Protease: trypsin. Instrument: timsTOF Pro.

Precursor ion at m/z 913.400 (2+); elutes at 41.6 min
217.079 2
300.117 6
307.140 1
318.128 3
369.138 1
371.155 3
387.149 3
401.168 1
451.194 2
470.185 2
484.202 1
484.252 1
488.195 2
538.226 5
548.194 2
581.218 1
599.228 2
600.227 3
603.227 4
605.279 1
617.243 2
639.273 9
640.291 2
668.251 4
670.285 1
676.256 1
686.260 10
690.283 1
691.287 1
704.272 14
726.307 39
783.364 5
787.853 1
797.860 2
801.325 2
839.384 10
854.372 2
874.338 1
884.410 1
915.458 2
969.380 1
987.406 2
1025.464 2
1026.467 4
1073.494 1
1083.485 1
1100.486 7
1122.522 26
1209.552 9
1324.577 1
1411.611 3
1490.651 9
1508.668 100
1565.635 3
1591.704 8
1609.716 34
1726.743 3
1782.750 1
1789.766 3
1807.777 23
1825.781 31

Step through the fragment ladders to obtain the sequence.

The precursor at m/z 913.400, charge 2+, has a neutral mass of 1824.785 Da.

The y series is read from the C-terminus and starts from water plus a proton (19.018):
y2 307.140: +288.122 = a gap that may be C(+57.02) + K (this step gives no order)
y4 451.194: +144.054 = a gap that may be G + S (this step gives no order)
y5 538.226: +87.032 = S
y6 639.273: +101.047 = T
y7 726.307: +87.034 = S
y8 839.384: +113.077 = L/I
y9 1025.464: +186.080 = W
y10 1122.522: +97.058 = P
y11 1209.552: +87.030 = S
y12 1324.577: +115.025 = D
y13 1411.611: +87.034 = S
y14 1508.668: +97.057 = P
y15 1609.716: +101.048 = T
Between the last y ion and the whole peptide (MH+): 216.08 = a gap that may be D + T, or E + S (this step gives no order)

b ions read from the N-terminal end; the starting point is a proton (1.007):
b2 217.079: +216.072 = a gap that may be D + T, or E + S (this step gives no order)
b3 318.128: +101.049 = T
b(n) 617.243: +299.115 = residues not identified by this step
b(n) 704.272: +87.029 = S
b(n) 801.325: +97.053 = P
b(n) 987.406: +186.081 = W
b(n) 1100.486: +113.080 = L/I

Putting the steps together: <gap 216.072>TPSDSPWLSTS<gap 144.054><gap 288.122>. This is not a full sequence. Read L as L or I.

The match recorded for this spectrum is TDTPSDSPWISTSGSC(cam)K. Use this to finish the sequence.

TD weighs 216.075, for the gap of 216.072.
GS weighs 144.053, for the gap of 144.054.
C(cam)K weighs 288.126, for the gap of 288.122.
Peptide mass: 1824.784 Da (calculated).

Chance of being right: 0.99
Peak assignments:
- 217.08: b2
- 300.12: b3-H2O
- 307.14: y2
- 318.13: b3
- 387.15: int PSDS
- 401.17: int DTPS
- 451.19: y4
- 484.20: b5-H2O
- 484.25: int SPWI
- 538.23: y5
- 599.23: b6-H2O
- 605.28: y11^2+
- 617.24: b6
- 639.27: y6
- 670.29: int PSDSPW
- 686.26: b7-H2O
- 704.27: b7
- 726.31: y7
- 801.33: b8
- 839.38: y8
- 854.37: y16-NH3^2+
- 969.38: b9-H2O
- 987.41: b9
- 1025.46: y9
- 1100.49: b10
- 1122.52: y10
- 1209.55: y11
- 1324.58: y12
- 1411.61: y13
- 1490.65: y14-H2O
- 1508.67: y14
- 1591.70: y15-H2O
- 1609.72: y15
- 1825.78: precursor